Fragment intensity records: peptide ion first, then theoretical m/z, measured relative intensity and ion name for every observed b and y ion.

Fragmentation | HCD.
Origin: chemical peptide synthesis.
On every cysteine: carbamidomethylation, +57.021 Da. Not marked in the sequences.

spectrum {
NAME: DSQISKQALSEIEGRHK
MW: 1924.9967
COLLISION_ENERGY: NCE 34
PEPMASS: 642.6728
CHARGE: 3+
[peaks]
- 147.113 | 0.24 = y1
- 203.066 | 0.23 = b2
- 249.151 | 0.06 = y4²⁺
- 284.172 | 0.15 = y2
- 313.672 | 0.07 = y5²⁺
- 330.172 | 0.03 = b6²⁺
- 331.125 | 0.41 = b3
- 370.214 | 0.20 = y6²⁺
- 394.201 | 0.09 = b7²⁺
- 429.719 | 0.08 = b8²⁺
- 434.735 | 0.07 = y7²⁺
- 440.273 | 0.04 = y3
- 444.209 | 0.21 = b4
- 478.251 | 0.17 = y8²⁺
- 486.261 | 0.02 = b9²⁺
- 497.294 | 0.54 = y4
- 529.777 | 0.04 = b10²⁺
- 531.241 | 0.10 = b5
- 534.793 | 0.07 = y9²⁺
- 570.312 | 0.08 = y10²⁺
- 626.337 | 1.00 = y5
- 634.341 | 0.19 = y11²⁺
- 659.336 | 0.08 = b6
- 698.389 | 0.21 = y12²⁺
- 739.421 | 0.66 = y6
- 741.905 | 0.61 = y13²⁺
- 787.394 | 0.18 = b7
- 798.447 | 0.33 = y14²⁺
- 821.923 | 0.03 = b15²⁺
- 858.432 | 0.37 = b8
- 868.464 | 0.32 = y7
- 890.453 | 0.08 = b16²⁺
- 955.496 | 0.86 = y8
- 971.516 | 0.06 = b9
- 1068.580 | 0.21 = y9
- 1139.617 | 0.22 = y10
- 1267.675 | 0.06 = y11
}

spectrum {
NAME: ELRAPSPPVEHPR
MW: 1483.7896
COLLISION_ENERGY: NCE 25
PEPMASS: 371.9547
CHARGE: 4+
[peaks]
- 175.119 | 0.03 = y1
- 205.119 | 0.01 = y3²⁺
- 272.172 | 0.14 = y2
- 277.821 | 0.19 = y7³⁺
- 284.166 | 0.02 = b5²⁺
- 319.174 | 0.05 = y5²⁺
- 339.182 | 0.03 = y9³⁺
- 367.701 | 0.82 = y6²⁺
- 399.235 | 0.01 = b3
- 409.231 | 0.11 = y3
- 414.895 | 0.02 = y11³⁺
- 416.227 | 1.00 = y7²⁺
- 459.743 | 0.04 = y8²⁺
- 470.272 | 0.05 = b4
- 538.273 | 0.22 = y4
- 637.342 | 0.20 = y5
- 654.357 | 0.05 = b6
- 734.394 | 0.23 = y6
}

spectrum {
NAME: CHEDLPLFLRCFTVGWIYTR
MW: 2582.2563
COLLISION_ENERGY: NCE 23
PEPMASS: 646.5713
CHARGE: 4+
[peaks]
- 175.119 | 0.03 = y1
- 220.119 | 0.02 = y3²⁺
- 276.167 | 0.08 = y2
- 276.661 | 0.16 = y4²⁺
- 298.097 | 0.02 = b2
- 369.700 | 0.16 = y5²⁺
- 376.655 | 0.12 = b6²⁺
- 398.211 | 0.14 = y6²⁺
- 433.197 | 0.04 = b7²⁺
- 439.230 | 1.00 = y3
- 447.745 | 0.05 = y7²⁺
- 481.229 | 0.01 = b11³⁺
- 506.731 | 0.02 = b8²⁺
- 542.166 | 0.03 = b4
- 552.314 | 0.77 = y4
- 563.934 | 0.19 = b13³⁺
- 615.964 | 0.07 = b15³⁺
- 641.324 | 0.11 = b10²⁺
- 643.678 | 0.01 = y15³⁺
- 655.250 | 0.16 = b5
- 677.990 | 0.02 = b16³⁺
- 721.339 | 0.06 = b11²⁺
- 729.869 | 0.02 = y11²⁺
- 738.393 | 0.27 = y5
- 786.411 | 0.05 = y12²⁺
- 794.874 | 0.15 = b12²⁺
- 795.415 | 0.72 = y6
- 845.397 | 0.60 = b13²⁺
- 859.945 | 0.13 = y13²⁺
- 865.387 | 0.06 = b7
- 894.483 | 0.11 = y7
- 894.932 | 0.42 = b14²⁺
- 916.487 | 0.02 = y14²⁺
- 923.442 | 0.76 = b15²⁺
- 1016.482 | 0.27 = b16²⁺
}

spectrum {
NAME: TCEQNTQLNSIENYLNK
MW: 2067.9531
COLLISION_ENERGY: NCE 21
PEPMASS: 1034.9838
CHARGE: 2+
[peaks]
- 261.156 | 0.69 = y2
- 262.086 | 0.25 = b2
- 374.240 | 0.56 = y3
- 519.187 | 0.50 = b4
- 537.303 | 0.38 = y4
- 633.230 | 0.31 = b5
- 651.346 | 0.62 = y5
- 734.277 | 0.31 = b6
- 780.389 | 0.81 = y6
- 862.336 | 0.31 = b7
- 904.445 | 0.44 = y15²⁺
- 975.420 | 0.56 = b8
- 980.505 | 0.62 = y8
- 984.460 | 0.31 = y16²⁺
- 1094.548 | 1.00 = y9
- 1207.632 | 0.56 = y10
- 1289.579 | 0.25 = b11
- 1335.690 | 0.56 = y11
- 1418.622 | 0.38 = b12
- 1436.738 | 0.56 = y12
- 1550.781 | 0.38 = y13
}

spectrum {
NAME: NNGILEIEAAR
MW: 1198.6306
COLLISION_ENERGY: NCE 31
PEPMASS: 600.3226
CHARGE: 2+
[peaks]
- 175.119 | 0.05 = y1
- 229.093 | 0.39 = b2
- 246.156 | 0.02 = y2
- 286.115 | 0.40 = b3
- 317.193 | 0.08 = y3
- 399.199 | 0.06 = b4
- 446.236 | 0.13 = y4
- 559.320 | 0.24 = y5
- 688.362 | 0.39 = y6
- 801.446 | 1.00 = y7
- 914.531 | 0.14 = y8
- 971.552 | 0.33 = y9
}

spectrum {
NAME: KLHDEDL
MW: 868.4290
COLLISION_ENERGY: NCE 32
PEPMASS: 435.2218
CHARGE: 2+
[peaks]
- 132.102 | 1.00 = y1
- 242.186 | 0.15 = b2
- 247.129 | 0.54 = y2
- 247.640 | 0.13 = b4²⁺
- 312.161 | 0.24 = b5²⁺
- 369.674 | 0.77 = b6²⁺
- 379.245 | 0.32 = b3
- 494.272 | 0.34 = b4
- 623.315 | 0.29 = b5
- 628.257 | 0.24 = y5
- 738.342 | 0.78 = b6
}

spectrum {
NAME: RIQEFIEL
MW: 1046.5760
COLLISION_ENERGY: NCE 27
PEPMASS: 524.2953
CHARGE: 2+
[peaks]
- 132.102 | 0.38 = y1
- 261.145 | 0.11 = y2
- 264.150 | 0.03 = b4²⁺
- 270.192 | 0.01 = b2
- 337.685 | 0.07 = b5²⁺
- 374.229 | 0.03 = y3
- 398.251 | 0.04 = b3
- 458.748 | 0.02 = b7²⁺
- 527.294 | 0.30 = b4
- 674.362 | 0.81 = b5
- 787.446 | 1.00 = b6
- 916.489 | 0.71 = b7
}

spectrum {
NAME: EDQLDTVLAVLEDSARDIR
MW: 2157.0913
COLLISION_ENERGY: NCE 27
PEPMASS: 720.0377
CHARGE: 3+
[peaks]
- 175.119 | 0.05 = y1
- 245.077 | 0.02 = b2
- 288.203 | 0.29 = y2
- 373.135 | 0.10 = b3
- 486.219 | 0.02 = b4
- 537.781 | 0.06 = y9²⁺
- 587.315 | 0.07 = y10²⁺
- 622.833 | 0.21 = y11²⁺
- 679.375 | 0.40 = y12²⁺
- 717.400 | 0.03 = y6
- 728.910 | 0.29 = y13²⁺
- 779.433 | 0.53 = y14²⁺
- 832.427 | 0.01 = y7
- 836.947 | 1.00 = y15²⁺
- 893.489 | 0.50 = y16²⁺
- 957.518 | 0.15 = y17²⁺
- 1015.032 | 0.02 = y18²⁺
- 1197.636 | 0.02 = b11
}

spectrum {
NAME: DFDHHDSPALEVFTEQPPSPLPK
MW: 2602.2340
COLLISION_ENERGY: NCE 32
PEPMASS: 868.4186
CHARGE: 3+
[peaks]
- 147.113 | 0.06 = y1
- 244.166 | 0.33 = y2
- 368.224 | 0.07 = y7²⁺
- 454.302 | 0.14 = y4
- 476.183 | 0.09 = b8²⁺
- 511.702 | 0.47 = b9²⁺
- 541.334 | 0.05 = y5
- 568.244 | 0.26 = b10²⁺
- 632.765 | 0.87 = b11²⁺
- 638.387 | 0.08 = y6
- 682.299 | 0.26 = b12²⁺
- 735.440 | 1.00 = y7
- 755.833 | 0.05 = b13²⁺
- 767.274 | 0.10 = b6
- 854.306 | 0.14 = b7
- 863.499 | 0.05 = y8
- 992.541 | 0.12 = y9
- 1022.396 | 0.18 = b9
- 1093.589 | 0.20 = y10
- 1135.480 | 0.12 = b10
- 1240.657 | 0.19 = y11
- 1264.523 | 0.27 = b11
- 1363.591 | 0.13 = b12
}

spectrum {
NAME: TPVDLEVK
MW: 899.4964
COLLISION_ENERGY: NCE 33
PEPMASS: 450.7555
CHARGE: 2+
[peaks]
- 147.113 | 0.29 = y1
- 199.108 | 0.19 = b2
- 246.181 | 0.57 = y2
- 298.176 | 0.04 = b3
- 375.224 | 0.09 = y3
- 400.232 | 1.00 = y7²⁺
- 413.203 | 0.07 = b4
- 488.308 | 0.25 = y4
- 603.335 | 0.81 = y5
- 655.330 | 0.05 = b6
- 702.403 | 0.83 = y6
- 799.456 | 0.24 = y7
}

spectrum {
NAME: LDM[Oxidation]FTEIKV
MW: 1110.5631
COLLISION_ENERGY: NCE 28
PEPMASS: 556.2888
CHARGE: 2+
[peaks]
- 118.086 | 0.12 = y1
- 229.118 | 0.43 = b2
- 246.181 | 0.84 = y2
- 359.265 | 0.29 = y3
- 376.154 | 0.49 = b3
- 442.233 | 0.32 = y7²⁺
- 488.308 | 0.19 = y4
- 499.747 | 0.13 = y8²⁺
- 523.222 | 0.11 = b4
- 589.356 | 0.52 = y5
- 624.270 | 0.08 = b5
- 736.424 | 0.73 = y6
- 753.312 | 0.35 = b6
- 866.396 | 0.20 = b7
- 883.459 | 0.67 = y7
- 998.486 | 1.00 = y8
}

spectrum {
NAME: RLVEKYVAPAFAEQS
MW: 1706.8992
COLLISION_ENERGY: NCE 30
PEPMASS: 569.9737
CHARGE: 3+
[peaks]
- 106.050 | 0.32 = y1
- 234.108 | 0.24 = y2
- 270.192 | 0.02 = b2
- 363.151 | 0.03 = y3
- 369.261 | 0.10 = b3
- 395.235 | 0.05 = b6²⁺
- 444.769 | 0.06 = b7²⁺
- 480.287 | 0.12 = b8²⁺
- 498.303 | 0.15 = b4
- 528.814 | 0.08 = b9²⁺
- 564.332 | 0.69 = b10²⁺
- 626.398 | 0.09 = b5
- 637.866 | 1.00 = b11²⁺
- 673.385 | 0.67 = b12²⁺
- 737.906 | 0.38 = b13²⁺
- 749.346 | 0.03 = y7
- 789.462 | 0.05 = b6
- 801.936 | 0.06 = b14²⁺
- 888.530 | 0.09 = b7
- 959.567 | 0.25 = b8
- 1127.657 | 0.02 = b10
}

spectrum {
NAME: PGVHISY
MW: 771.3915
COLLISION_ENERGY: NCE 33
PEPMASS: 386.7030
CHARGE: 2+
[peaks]
- 155.081 | 0.08 = b2
- 182.081 | 0.48 = y1
- 196.108 | 0.09 = b4²⁺
- 252.650 | 0.04 = b5²⁺
- 254.150 | 0.08 = b3
- 269.113 | 0.34 = y2
- 296.166 | 0.17 = b6²⁺
- 338.177 | 0.06 = y6²⁺
- 391.209 | 1.00 = b4
- 504.293 | 0.07 = b5
- 519.256 | 0.04 = y4
- 591.325 | 0.03 = b6
- 675.346 | 0.04 = y6
}